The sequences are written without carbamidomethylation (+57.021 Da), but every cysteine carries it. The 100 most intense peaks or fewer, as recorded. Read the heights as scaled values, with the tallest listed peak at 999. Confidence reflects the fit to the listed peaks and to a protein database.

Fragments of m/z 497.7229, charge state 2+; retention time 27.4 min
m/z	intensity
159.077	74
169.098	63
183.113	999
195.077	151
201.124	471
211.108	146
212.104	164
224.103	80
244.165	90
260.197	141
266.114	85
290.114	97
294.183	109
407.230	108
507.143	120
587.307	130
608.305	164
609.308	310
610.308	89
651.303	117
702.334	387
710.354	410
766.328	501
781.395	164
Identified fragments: y2 260.197 | y3 407.230 | y5 651.303 | y6 766.328 | y5-CH4SO 587.307 | y6-CH4SO 702.334 | b2-H2O 211.108 | a2 201.124 | internal-DDEM(+15.99) 507.143
ID: EVDDEM(+15.99)LK
Probability: 99%
Matched intensity: 41%
Bond coverage: 4 of 7
Observed mass: 993.431 Da
Residues whose order the peaks leave open: E1-V2, D4-E5, L7-K8

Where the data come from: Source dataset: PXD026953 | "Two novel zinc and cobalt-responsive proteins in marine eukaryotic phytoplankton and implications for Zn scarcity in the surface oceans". The study asks how marine diatoms respond at the proteome level to scarce zinc and cobalt, and identifies two Zn/Co responsive proteins (ZCRP-A and ZCRP-B). In this dataset, Thalassiosira pseudonana cultures grown with added zinc (no cobalt) or with a range of added cobalt (no zinc) were analysed by label-free global proteomics. Conditions of this sample: organism: Thalassiosira pseudonana; strain: CCMP1335; material: whole cells; treatment: cobalt added (no zinc); time: log phase; medium: EDTA-buffered trace metal seawater medium. The peptides come from proteins digested with trypsin. Mass spectrometer used: Q Exactive.